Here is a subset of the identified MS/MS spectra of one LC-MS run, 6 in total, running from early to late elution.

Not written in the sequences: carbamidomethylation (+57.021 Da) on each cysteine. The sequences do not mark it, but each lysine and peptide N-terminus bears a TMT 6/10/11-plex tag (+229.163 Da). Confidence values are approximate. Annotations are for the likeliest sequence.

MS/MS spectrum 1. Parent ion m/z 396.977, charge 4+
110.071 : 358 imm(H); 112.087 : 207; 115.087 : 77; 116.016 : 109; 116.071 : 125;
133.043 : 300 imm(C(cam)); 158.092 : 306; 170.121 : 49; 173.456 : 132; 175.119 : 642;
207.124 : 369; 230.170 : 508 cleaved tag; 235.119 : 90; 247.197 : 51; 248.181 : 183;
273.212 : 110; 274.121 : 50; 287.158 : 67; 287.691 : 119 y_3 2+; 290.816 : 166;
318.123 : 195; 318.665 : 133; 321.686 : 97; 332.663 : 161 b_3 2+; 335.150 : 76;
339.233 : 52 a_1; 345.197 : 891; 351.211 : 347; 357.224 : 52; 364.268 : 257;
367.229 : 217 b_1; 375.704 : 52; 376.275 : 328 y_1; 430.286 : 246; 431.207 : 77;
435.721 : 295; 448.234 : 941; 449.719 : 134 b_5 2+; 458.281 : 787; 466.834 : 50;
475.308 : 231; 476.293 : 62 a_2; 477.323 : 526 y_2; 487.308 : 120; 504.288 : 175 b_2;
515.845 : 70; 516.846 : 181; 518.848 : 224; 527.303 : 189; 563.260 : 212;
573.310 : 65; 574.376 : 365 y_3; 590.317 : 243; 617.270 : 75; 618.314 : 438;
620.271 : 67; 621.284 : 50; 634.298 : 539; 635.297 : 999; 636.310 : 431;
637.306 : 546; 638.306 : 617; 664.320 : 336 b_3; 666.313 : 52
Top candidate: HHCPHLPTK
How sure: 99%
Lower-ranked matches: n/a
PTMs: only the fixed ones
Formula: C65[13C]8H115N19[15N]2O16S
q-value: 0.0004
Order not shown by the fragments: P4-H5

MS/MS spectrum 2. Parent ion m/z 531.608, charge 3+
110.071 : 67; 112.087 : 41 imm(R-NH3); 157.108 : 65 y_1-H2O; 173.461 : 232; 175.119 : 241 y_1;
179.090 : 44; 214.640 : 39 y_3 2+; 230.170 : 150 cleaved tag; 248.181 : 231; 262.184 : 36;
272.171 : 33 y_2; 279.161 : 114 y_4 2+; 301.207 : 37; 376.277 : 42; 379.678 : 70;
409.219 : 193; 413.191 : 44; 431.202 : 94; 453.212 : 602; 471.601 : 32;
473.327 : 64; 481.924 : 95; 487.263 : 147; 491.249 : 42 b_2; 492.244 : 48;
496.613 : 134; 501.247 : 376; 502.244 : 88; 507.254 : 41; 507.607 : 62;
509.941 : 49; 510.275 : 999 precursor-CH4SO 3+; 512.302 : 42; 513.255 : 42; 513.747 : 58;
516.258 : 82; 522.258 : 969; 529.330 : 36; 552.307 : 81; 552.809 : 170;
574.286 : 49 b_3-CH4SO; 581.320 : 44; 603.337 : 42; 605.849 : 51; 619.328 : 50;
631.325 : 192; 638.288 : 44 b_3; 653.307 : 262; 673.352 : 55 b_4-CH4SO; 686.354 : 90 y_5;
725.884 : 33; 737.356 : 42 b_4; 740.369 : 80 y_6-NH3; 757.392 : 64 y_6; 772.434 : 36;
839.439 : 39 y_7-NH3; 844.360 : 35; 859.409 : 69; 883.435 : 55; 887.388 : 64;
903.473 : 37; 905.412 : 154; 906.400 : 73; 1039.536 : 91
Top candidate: TCM[+15.9949]VVAEERPR
How sure: 90%
Lower-ranked matches: n/a
PTMs: oxidation on M3
Formula: C62[13C]4H114N19[15N]O21S2
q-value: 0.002
Order not shown by the fragments: T1-C2

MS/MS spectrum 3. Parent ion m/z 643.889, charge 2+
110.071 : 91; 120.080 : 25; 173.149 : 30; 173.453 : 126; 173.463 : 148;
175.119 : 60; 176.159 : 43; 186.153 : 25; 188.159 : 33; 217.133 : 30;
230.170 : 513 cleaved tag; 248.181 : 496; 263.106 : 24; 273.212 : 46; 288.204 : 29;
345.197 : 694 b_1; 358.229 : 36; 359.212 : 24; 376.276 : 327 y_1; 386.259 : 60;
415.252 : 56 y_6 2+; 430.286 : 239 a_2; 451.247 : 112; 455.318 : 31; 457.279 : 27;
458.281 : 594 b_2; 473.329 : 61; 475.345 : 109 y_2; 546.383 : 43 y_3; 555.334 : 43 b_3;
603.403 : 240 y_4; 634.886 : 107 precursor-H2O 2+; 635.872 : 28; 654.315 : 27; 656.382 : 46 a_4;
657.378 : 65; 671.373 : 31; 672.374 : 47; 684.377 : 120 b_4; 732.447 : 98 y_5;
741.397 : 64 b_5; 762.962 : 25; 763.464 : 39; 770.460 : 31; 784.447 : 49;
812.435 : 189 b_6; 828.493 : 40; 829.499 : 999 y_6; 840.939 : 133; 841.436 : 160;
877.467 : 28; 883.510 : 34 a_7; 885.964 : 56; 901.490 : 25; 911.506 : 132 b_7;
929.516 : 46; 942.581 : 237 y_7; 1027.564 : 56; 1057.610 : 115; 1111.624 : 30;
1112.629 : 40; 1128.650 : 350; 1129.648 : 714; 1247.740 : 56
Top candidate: DLPEGAVK
How sure: 99%
Lower-ranked matches: n/a
PTMs: only the fixed ones
Formula: C52[13C]8H101N11[15N]2O17
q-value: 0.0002
Order not shown by the fragments: none

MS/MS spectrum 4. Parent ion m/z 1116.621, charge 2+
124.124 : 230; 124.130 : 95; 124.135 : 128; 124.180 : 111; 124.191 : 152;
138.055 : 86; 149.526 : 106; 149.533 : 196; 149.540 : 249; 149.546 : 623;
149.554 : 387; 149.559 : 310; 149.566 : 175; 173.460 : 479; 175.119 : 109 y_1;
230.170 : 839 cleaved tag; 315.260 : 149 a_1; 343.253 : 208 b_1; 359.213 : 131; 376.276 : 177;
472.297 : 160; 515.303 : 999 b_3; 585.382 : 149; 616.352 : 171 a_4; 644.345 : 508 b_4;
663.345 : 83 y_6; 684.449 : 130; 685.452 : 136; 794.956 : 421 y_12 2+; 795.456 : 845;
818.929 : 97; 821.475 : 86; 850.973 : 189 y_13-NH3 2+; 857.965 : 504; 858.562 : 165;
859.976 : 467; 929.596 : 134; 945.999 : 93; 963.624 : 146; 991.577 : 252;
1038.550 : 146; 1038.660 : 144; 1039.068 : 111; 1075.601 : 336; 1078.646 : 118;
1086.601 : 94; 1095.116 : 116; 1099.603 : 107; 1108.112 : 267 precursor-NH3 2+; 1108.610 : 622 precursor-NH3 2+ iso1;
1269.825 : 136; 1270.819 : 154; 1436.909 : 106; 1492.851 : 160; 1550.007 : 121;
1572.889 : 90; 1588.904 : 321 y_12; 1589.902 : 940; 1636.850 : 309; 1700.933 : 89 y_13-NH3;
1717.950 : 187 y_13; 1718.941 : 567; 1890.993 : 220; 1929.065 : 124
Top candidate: IGDEPPKVFQASTQTR
How sure: 90%
Lower-ranked matches: n/a
PTMs: only the fixed ones
Formula: C93[13C]8H164N24[15N]2O30
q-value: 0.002
Order not shown by the fragments: G2-D3, P5-Q10, A11-T15
Looks chimeric with: EIIVIKDTEKK (2+), giving y_1 376.276, b_2 472.297, b_3 585.382, b_4 684.449, y_4 963.624, y_5 1078.646, b_7 1269.825

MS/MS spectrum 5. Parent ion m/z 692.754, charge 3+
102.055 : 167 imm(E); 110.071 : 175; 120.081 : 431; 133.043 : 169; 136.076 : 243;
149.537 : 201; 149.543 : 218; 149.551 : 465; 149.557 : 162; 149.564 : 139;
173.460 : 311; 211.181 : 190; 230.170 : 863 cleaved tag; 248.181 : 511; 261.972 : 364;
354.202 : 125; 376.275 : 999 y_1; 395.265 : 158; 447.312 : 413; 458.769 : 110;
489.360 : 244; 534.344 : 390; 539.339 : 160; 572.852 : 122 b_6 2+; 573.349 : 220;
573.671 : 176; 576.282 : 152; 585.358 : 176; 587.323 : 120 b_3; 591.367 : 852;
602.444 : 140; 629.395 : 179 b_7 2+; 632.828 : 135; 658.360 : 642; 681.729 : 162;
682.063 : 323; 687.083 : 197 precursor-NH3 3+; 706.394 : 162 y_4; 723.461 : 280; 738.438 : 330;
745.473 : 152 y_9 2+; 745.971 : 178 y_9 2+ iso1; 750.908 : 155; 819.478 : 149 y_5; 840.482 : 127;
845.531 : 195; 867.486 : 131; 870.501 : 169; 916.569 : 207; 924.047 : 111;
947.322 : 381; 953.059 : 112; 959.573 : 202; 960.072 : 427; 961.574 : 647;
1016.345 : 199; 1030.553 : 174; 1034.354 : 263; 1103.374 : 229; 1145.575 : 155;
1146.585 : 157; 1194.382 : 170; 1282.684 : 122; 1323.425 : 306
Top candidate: LEDKISLLNSEK
How sure: 90%
Lower-ranked matches: n/a
PTMs: only the fixed ones
Formula: C84[13C]12H165N18[15N]3O28
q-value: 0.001
Order not shown by the fragments: L1-D3, K4-S6, N9-E11

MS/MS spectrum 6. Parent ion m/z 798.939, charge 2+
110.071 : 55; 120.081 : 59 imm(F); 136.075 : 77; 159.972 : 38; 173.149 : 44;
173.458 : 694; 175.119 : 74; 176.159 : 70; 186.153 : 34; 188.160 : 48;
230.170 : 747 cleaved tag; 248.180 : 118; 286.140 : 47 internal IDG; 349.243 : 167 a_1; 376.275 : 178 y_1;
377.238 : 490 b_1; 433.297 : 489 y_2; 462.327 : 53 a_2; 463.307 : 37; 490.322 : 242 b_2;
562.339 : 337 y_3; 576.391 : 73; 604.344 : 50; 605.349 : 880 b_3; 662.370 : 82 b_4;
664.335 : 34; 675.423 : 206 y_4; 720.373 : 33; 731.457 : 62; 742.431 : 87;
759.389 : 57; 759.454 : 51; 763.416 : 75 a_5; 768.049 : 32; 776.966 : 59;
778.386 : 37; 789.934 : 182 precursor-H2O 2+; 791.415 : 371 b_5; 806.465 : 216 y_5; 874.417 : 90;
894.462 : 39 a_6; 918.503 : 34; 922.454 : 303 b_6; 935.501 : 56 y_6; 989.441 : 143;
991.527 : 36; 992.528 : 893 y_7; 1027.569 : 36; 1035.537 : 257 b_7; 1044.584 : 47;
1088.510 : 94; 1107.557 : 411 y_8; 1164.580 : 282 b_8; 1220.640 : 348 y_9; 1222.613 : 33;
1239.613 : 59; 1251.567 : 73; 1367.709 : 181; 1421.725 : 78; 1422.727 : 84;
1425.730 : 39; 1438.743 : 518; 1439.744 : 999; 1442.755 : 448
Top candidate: FIDGEMIEGK
How sure: 99%
Lower-ranked matches: n/a
PTMs: only the fixed ones
Formula: C66[13C]8H119N13[15N]2O21S
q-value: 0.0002
Order not shown by the fragments: none

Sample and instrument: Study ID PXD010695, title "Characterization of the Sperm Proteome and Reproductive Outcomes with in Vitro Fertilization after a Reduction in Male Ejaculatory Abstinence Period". The sample comes from Homo sapiens. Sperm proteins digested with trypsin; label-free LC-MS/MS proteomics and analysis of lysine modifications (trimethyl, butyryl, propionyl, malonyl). Experimental condition: material: sperm from semen; clinical group: normal. The enzyme used for digestion was trypsin. Instrument = Orbitrap Fusion; fragmentation = HCD.